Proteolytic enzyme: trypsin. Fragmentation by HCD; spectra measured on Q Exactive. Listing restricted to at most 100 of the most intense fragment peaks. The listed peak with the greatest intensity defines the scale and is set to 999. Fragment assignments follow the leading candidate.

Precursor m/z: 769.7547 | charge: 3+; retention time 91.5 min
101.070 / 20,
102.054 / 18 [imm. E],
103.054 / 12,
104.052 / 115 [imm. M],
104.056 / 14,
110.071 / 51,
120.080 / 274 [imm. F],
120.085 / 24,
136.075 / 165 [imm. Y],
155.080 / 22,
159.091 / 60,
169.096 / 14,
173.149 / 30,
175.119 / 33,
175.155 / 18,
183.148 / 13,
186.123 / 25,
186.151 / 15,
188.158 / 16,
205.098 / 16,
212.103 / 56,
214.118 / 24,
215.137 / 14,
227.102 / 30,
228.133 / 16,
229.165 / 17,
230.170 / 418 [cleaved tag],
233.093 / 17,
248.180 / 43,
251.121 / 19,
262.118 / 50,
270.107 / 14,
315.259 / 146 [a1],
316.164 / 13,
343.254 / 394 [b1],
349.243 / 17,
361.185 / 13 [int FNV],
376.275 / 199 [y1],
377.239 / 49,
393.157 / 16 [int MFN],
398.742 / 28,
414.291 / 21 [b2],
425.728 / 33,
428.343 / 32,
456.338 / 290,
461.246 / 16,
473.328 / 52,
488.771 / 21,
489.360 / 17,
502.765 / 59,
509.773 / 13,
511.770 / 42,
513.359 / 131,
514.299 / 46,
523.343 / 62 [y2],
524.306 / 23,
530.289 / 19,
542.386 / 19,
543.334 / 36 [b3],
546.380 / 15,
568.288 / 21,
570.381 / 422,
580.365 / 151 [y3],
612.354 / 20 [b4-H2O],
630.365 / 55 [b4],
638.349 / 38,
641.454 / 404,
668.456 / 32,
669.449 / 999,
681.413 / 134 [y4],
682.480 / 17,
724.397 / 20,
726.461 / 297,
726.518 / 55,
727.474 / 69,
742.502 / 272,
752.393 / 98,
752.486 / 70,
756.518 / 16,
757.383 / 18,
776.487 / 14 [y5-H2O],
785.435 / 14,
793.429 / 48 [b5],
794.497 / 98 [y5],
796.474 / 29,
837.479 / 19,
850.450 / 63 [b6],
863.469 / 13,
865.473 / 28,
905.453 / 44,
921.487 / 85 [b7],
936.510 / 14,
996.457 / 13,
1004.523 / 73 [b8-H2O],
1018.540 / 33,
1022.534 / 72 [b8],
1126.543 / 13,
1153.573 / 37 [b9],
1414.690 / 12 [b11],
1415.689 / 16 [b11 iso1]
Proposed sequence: (tmt)-IAESYGATMFNVLTGFK(tmt)
Confidence in the match: 0.99
Runners-up: -
Molecular formula: C101[13C]8H169N21[15N]2O29S
Calculated monoisotopic mass: 2306.2386 Da
Error: +1.6 ppm
Cleavages seen: 15 of 16
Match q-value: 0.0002
Residues whose order the peaks leave open: F10-N11